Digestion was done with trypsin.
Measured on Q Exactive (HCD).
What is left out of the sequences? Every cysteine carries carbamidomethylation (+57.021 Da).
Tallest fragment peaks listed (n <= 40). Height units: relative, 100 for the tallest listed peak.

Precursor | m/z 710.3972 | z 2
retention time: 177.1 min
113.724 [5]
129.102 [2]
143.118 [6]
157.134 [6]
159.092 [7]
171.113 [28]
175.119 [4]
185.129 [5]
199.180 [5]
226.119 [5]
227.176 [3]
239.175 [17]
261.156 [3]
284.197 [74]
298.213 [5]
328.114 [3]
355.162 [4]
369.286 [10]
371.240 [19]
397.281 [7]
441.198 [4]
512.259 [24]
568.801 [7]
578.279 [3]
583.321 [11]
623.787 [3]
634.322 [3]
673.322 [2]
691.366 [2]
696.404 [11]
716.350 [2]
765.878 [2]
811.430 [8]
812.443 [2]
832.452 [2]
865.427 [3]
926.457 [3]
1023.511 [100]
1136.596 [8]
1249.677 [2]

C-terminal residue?
Arginine, symbol R.

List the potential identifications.
1) VALLPDDLPDPVR - 0.99

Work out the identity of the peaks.
y1 +R at 175.119, y3 +PV at 371.240, y5 +PD at 583.321, y6 +L at 696.404, y7 +D at 811.430, y8 +D at 926.457, y9 +P at 1023.511, y9 2+ at 512.259, y10 +L at 1136.596, y10 2+ at 568.801, y11 +L at 1249.677, b2 +VA at 171.113, b3 +L at 284.197, b4 +L at 397.281, a2 at 143.118, a4 at 369.286, internal-AL-CO at 157.134, internal-AL at 185.129, internal-LL-CO at 199.180, internal-LL at 227.176, internal-ALL at 298.213, internal-PDD at 328.114, internal-LPDD at 441.198

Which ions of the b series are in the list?
b2, b3 and b4.

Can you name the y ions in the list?
y1, y3, y5, y6, y7, y8, y9, y10 and y11.